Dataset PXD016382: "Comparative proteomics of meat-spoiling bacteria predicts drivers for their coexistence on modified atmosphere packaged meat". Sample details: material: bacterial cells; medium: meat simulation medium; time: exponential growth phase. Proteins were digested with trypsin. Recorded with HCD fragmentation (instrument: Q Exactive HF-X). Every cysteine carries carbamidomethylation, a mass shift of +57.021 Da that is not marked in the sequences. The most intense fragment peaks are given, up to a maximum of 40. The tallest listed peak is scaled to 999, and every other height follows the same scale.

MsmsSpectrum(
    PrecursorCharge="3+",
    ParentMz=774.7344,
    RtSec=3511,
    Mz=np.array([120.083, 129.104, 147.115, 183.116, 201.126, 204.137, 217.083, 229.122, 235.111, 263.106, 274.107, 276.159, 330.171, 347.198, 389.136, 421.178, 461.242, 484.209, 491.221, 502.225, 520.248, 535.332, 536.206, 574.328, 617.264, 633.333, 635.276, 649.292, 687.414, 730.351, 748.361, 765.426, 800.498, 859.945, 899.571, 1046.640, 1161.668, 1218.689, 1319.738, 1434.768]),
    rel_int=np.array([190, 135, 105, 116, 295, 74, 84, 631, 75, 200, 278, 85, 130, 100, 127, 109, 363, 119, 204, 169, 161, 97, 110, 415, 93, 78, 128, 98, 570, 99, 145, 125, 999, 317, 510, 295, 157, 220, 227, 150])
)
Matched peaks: {"120.083": "imm F", "129.104": "y1-H2O", "147.115": "y1", "204.137": "y2", "235.111": "a2", "263.106": "b2", "491.221": "b4", "535.332": "y5", "633.333": "y6-NH3", "859.945": "y16 2+"}
First choice: FDIDIPSDEKNLDGLN(+0.98)FLAGK, 60%; alternatively FDIDIPSDEKN(+0.98)LDGLNFLAGK, 20%; alternatively none of these, 20%
Positional isomers that this scan does not fully resolve.